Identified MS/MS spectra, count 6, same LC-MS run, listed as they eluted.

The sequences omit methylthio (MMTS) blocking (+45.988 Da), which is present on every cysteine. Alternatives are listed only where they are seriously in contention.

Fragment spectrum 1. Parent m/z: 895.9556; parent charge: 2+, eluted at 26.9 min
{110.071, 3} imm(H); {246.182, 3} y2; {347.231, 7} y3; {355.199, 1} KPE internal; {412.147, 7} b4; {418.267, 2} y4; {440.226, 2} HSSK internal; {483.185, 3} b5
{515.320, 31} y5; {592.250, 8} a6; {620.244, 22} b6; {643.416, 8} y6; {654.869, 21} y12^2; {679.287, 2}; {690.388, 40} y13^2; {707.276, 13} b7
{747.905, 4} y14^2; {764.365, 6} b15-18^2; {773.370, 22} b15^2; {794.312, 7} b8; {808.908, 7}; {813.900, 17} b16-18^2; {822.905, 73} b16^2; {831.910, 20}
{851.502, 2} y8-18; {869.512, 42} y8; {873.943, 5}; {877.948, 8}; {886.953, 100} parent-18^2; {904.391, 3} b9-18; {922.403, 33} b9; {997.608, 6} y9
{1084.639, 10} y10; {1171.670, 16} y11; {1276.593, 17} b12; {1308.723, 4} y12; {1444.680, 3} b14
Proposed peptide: [Gln->pyro-Glu]-QGQDAHSSKPEKPATVK
Reliability: 99%
Runners-up: none
Calculated mass: 1789.8959 Da; Bond coverage: 13 of 16; Species: Heligmosomoides polygyrus

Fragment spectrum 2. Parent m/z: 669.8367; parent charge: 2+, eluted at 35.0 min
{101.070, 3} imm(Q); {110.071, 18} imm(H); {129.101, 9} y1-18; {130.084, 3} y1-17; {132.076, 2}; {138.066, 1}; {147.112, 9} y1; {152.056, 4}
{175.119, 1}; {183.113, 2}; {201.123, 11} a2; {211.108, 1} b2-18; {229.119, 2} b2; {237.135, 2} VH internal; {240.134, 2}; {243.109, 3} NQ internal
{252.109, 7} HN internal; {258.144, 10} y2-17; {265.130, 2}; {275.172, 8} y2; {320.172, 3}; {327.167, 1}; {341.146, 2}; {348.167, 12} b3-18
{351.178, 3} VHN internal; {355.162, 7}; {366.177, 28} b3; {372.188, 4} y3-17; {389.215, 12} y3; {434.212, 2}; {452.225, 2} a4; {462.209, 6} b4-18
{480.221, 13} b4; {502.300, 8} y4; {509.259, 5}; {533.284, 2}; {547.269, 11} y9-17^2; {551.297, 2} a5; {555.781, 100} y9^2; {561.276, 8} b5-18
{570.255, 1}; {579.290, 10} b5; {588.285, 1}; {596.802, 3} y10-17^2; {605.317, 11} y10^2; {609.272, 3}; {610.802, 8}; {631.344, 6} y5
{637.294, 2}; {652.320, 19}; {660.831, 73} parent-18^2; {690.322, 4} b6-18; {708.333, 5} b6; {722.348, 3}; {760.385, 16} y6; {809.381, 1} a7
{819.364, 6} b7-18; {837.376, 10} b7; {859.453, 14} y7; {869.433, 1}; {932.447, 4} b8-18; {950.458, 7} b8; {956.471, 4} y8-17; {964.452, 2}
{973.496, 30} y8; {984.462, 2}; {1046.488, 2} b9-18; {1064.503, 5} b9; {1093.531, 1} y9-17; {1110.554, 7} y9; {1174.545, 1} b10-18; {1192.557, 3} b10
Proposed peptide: EVHNVEELNQK
Reliability: 99%
Runners-up: none
Calculated mass: 1337.6575 Da; Bond coverage: 10 of 10

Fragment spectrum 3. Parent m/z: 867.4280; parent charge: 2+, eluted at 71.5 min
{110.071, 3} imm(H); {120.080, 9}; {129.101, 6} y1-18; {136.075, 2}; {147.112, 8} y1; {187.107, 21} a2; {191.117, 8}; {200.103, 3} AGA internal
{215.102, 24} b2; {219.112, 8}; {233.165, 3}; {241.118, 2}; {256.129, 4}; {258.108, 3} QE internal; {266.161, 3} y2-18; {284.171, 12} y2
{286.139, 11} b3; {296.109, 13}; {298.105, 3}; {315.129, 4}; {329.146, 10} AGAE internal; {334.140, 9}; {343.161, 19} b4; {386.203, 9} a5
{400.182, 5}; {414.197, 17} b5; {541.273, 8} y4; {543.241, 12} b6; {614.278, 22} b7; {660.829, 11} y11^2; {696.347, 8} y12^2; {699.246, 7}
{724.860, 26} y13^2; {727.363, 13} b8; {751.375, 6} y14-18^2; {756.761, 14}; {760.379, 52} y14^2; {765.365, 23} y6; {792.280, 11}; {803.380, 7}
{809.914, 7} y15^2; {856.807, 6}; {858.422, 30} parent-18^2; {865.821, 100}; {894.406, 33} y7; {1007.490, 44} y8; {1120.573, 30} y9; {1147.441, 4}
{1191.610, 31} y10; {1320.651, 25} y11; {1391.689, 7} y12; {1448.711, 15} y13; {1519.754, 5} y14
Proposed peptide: DVAGAEALLESHQEHK
Reliability: 99%
Runners-up: none
Calculated mass: 1732.8380 Da; Bond coverage: 13 of 15; Species: Heligmosomoides polygyrus

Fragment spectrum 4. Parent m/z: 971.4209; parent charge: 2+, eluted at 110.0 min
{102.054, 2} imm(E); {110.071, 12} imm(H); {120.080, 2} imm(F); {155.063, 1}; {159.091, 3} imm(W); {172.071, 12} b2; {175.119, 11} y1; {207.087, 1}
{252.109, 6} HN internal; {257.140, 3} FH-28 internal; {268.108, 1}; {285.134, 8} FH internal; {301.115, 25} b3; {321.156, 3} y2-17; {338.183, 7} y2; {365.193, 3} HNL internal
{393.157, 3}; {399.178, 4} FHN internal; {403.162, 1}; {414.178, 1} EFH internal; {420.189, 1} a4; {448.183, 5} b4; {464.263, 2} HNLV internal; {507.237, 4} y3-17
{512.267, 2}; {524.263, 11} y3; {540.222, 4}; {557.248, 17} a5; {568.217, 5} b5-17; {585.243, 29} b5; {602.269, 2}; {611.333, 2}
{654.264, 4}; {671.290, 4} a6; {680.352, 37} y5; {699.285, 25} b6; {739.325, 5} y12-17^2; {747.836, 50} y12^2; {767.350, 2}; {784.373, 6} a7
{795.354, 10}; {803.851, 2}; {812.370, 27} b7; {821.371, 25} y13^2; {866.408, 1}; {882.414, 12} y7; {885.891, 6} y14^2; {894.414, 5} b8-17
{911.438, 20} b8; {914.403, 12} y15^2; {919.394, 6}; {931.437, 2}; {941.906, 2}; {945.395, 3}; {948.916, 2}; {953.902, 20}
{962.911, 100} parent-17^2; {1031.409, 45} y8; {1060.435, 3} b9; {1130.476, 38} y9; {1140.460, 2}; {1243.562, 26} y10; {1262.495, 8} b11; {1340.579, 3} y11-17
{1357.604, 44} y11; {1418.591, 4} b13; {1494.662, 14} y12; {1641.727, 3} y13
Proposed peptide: NGEFHNLVCSDGVWYR
Reliability: 99%
Runners-up: none
Calculated mass: 1940.8298 Da; Bond coverage: 13 of 15; Species: Heligmosomoides polygyrus

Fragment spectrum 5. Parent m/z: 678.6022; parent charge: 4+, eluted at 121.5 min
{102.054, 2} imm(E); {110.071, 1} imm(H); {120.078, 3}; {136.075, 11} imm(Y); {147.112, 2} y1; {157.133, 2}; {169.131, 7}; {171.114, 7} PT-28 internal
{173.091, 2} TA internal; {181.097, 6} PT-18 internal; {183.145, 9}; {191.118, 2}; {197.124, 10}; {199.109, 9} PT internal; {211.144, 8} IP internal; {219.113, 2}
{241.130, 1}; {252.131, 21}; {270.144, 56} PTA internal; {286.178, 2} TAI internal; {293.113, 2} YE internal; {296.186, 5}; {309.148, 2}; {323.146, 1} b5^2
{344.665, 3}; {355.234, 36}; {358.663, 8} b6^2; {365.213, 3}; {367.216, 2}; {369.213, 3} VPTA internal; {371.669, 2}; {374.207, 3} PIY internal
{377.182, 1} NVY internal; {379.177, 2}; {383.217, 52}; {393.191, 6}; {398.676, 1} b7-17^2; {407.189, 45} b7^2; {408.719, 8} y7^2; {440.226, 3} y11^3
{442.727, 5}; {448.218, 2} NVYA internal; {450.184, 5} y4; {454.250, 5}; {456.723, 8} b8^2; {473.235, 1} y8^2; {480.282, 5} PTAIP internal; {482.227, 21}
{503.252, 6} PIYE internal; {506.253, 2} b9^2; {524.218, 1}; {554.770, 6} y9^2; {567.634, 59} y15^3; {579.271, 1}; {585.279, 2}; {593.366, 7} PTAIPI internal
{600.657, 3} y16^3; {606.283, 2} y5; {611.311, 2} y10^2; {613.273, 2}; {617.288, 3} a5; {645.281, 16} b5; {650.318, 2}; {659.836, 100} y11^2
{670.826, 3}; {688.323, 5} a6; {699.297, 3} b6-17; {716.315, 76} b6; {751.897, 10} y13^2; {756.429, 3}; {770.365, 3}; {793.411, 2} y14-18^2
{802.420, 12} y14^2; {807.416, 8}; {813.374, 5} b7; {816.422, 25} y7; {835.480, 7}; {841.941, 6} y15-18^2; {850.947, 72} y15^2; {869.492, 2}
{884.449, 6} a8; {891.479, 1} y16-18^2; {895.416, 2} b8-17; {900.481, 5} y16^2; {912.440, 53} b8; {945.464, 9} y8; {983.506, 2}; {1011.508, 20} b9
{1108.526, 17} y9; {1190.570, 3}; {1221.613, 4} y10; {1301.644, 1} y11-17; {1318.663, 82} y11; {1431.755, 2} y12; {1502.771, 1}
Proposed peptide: MHNVYAPVVPTAIPIYEPLRPGCK
Reliability: 99%
Runners-up: none
Calculated mass: 2710.3797 Da; Bond coverage: 16 of 23; Species: Heligmosomoides polygyrus

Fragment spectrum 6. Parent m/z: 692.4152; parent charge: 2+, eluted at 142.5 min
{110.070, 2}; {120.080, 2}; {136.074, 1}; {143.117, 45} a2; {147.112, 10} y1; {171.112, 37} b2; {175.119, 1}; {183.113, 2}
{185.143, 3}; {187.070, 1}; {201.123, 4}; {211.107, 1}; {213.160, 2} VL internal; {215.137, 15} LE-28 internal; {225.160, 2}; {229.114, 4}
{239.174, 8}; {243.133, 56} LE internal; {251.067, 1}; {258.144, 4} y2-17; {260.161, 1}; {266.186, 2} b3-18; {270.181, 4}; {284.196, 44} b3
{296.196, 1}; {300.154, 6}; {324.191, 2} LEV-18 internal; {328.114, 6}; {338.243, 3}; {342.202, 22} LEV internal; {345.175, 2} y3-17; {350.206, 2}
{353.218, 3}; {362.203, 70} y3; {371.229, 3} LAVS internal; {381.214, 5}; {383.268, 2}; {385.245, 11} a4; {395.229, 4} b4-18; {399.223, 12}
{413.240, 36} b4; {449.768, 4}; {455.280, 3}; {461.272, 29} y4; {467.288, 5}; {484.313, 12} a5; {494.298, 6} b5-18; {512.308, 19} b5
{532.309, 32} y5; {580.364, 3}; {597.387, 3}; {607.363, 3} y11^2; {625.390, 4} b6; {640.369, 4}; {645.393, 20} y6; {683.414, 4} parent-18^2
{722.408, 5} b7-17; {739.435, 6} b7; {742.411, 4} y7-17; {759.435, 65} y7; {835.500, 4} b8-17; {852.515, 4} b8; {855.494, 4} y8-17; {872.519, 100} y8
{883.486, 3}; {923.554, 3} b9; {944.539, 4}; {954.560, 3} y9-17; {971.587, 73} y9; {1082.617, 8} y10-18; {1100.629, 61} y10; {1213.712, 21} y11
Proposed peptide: GILEVLNLAVSQK
Reliability: 99%
Runners-up: none
Calculated mass: 1382.8133 Da; Bond coverage: 10 of 12

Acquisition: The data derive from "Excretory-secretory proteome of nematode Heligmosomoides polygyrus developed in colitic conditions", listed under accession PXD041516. The sample originates from Heligmosomoides polygyrus bakeri. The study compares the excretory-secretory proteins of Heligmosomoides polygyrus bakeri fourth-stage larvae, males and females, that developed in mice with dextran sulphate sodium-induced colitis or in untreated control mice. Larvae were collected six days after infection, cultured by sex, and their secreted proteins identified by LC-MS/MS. Sample conditions: material: excretory-secretory products; time: L4 stage (6 days post infection). The digest was prepared with trypsin. Data were collected on LTQ Orbitrap Elite.